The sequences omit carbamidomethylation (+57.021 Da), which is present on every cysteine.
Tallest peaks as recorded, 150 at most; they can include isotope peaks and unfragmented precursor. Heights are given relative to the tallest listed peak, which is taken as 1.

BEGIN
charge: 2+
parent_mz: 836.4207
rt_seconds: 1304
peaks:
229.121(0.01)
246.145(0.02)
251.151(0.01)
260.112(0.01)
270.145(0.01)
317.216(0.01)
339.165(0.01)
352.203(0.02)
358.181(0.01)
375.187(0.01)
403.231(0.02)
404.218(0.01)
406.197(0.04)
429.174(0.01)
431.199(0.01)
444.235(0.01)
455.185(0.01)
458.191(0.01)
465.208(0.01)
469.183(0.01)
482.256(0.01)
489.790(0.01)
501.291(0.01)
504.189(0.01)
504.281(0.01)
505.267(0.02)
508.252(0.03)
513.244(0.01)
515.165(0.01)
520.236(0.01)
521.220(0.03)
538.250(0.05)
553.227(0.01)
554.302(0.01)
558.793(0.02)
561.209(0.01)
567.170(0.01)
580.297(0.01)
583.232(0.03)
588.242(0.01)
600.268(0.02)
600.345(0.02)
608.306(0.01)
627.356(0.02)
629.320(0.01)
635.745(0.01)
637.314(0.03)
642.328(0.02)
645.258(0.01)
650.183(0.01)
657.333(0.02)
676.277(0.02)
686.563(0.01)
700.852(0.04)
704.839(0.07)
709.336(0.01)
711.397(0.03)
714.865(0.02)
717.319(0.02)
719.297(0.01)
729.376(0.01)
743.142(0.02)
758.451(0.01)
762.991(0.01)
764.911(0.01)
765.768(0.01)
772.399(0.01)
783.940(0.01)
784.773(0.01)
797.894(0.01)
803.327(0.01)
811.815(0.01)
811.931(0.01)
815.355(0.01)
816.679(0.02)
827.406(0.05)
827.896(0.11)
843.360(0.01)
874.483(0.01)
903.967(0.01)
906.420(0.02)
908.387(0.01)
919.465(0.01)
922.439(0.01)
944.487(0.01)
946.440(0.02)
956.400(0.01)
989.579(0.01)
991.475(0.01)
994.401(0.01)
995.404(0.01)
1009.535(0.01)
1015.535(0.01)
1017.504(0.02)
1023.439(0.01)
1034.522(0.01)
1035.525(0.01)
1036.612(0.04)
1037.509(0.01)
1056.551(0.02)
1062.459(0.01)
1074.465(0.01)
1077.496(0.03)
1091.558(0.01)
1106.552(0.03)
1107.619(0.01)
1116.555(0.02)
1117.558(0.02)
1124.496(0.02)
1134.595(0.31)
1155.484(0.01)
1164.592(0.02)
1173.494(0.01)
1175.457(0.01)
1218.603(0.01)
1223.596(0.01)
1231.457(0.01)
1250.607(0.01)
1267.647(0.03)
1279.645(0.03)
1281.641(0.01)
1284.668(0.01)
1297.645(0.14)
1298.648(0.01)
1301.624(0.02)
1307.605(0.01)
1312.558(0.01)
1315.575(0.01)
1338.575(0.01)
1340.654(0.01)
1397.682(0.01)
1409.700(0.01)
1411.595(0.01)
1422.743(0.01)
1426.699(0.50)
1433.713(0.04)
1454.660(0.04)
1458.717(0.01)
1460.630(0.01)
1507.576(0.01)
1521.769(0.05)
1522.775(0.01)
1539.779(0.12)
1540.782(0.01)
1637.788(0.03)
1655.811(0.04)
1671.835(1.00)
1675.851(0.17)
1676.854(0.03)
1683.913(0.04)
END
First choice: EGAIHREELVYELN, probability 0.99
Formula: C73H114N20O25 | Intensity explained: 61% | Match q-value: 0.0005 | Measured neutral mass: 1670.827 Da | Residues whose order the peaks leave open: E1-H5, R6-E8
Ion assignments:
y2	246.145
y3	375.187
y4	538.250
y5	637.314
y9	1164.592
b5	508.252
b8	922.439
b10	1134.595
b11	1297.645
b12	1426.699
b13	1539.779
y2-NH3	229.121
y4-H2O	520.236
y4-NH3	521.220
y8-NH3	991.475
y10-H2O++	642.328
y11-NH3	1397.682
b9-H2O	1017.504
b10-NH3	1117.558
b10-H2O++	558.793
b11-H2O	1279.645
b12-H2O++	704.839
b13-H2O	1521.769
precursor-H2O++	827.406
precursor-NH3++	827.896
precursor	1671.835
internal IH	251.151
internal YEL	406.197
internal ELVY	505.267
b11 iso1	1298.648
b13-H2O iso1	1522.775
b13 iso1	1540.782

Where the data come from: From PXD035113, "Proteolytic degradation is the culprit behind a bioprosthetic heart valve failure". Organism: Homo sapiens. Digested with trypsin. Data acquired on maXis.